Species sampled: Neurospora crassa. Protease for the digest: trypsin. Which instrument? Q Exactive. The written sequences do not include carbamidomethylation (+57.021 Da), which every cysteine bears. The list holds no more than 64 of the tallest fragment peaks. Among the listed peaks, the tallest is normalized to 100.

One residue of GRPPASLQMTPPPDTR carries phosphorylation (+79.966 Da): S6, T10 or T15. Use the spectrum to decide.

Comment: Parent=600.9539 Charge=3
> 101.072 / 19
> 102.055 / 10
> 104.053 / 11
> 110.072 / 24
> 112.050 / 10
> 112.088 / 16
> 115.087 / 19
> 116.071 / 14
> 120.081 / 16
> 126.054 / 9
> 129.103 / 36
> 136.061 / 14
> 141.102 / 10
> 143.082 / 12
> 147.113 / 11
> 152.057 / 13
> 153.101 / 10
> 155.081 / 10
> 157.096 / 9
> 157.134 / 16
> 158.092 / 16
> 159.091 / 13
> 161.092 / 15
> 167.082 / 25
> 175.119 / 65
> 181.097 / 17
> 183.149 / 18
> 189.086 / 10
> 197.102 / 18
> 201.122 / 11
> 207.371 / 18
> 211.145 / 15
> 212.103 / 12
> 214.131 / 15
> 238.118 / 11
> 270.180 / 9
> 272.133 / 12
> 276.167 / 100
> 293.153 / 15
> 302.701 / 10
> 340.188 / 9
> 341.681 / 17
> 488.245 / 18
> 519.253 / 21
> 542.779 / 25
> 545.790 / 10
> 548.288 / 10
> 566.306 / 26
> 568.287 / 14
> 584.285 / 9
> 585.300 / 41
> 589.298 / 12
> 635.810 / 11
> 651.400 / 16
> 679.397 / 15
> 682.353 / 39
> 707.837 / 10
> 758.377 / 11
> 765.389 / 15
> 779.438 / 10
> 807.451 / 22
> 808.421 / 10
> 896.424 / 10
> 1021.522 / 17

The modification is on T10: GRPPASLQMT(ph)PPPDTR. Judged by b6 at 566.306, b7 at 679.397 and b8 at 807.451, the fit is to T10 and not to S6. Compatible with y2 at 276.167, y5 at 585.300 and y6 at 682.353: T10. Not compatible: T15.

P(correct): 99%
Peak identities: y1 (175.119) | y2 (276.167) | y4 (488.245) | y5 (585.300) | y5++ (293.153) | y6 (682.353) | y6++ (341.681) | b2 (214.131) | b6 (566.306) | b7 (679.397) | b8 (807.451) | y1-NH3 (158.092) | y7-H3PO4 (765.389) | y8-H3PO4 (896.424) | b2-NH3 (197.102) | b6-H2O (548.288) | b10-H3PO4 (1021.522) | precursor-H3PO4+++ (568.287) | int(SL) (201.122) | Q immonium (101.072) | M immonium (104.053) | R-NH3 immonium (112.088)